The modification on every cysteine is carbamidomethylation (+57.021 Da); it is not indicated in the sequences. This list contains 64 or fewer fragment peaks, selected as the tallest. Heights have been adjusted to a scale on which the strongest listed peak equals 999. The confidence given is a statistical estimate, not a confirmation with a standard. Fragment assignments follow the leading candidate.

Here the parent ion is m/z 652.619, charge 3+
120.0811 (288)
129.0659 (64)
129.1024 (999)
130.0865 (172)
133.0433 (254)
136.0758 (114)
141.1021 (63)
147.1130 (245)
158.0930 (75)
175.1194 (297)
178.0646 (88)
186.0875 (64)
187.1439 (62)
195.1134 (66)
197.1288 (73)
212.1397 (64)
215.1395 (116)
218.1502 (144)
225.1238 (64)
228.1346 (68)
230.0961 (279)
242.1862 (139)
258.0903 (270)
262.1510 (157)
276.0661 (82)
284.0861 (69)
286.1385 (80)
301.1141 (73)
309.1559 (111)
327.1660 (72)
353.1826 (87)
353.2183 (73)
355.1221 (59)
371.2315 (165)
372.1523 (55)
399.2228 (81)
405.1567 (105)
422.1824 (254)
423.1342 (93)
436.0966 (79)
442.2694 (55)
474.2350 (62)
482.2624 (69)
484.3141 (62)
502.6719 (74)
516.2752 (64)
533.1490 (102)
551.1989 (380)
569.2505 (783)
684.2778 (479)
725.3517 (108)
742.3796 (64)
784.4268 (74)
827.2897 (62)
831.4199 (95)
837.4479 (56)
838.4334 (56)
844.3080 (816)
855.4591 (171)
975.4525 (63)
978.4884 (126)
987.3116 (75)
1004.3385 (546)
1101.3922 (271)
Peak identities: y1 +R at 175.1194 | y2 +S at 262.1510 | y3 +C at 422.1824 | y4 +F at 569.2505 | y5 +D at 684.2778 | y6 +C at 844.3080 | y7 +C at 1004.3385 | y7 2+ at 502.6719 | y8 +P at 1101.3922 | y8 2+ at 551.1989 | b2 +LK at 242.1862 | b3 +E at 371.2315 | b4 +I at 484.3141 | b7 +QGD at 784.4268 | b8 +A at 855.4591 | y1-NH3 at 158.0930 | y3-NH3 at 405.1567 | y6-NH3 at 827.2897 | y7-NH3 at 987.3116 | b3-H2O at 353.2183 | b8-H2O at 837.4479 | b8-NH3 at 838.4334 | internal QG at 186.0875 | internal PC-CO at 230.0961 | internal PC at 258.0903 | internal CD at 276.0661 | internal QGD at 301.1141 | internal QGDA at 372.1523 | internal CDF at 423.1342 | internal CCD at 436.0966 | internal PCCD at 533.1490 | imm(F) at 120.0811 | imm(C(cam)) at 133.0433
Potential peptides:
- LKEIQGDAPCCDFCSR: 98%
PTMs: only the fixed ones; Explained intensity: 65%; Bond coverage: 12 of 15; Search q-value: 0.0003; From protein: DNA helicase RecQ (recQ, Q73QW7); Protein's organism: Treponema denticola; Neutral mass: 1954.835 Da; Residues the ladder does not order: L1-K2, Q5-D7

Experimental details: The material is from Treponema denticola ATCC 35405. Conditions of this sample: strain: ATCC 35405. Digestion enzyme: trypsin. Acquired on Q Exactive with HCD.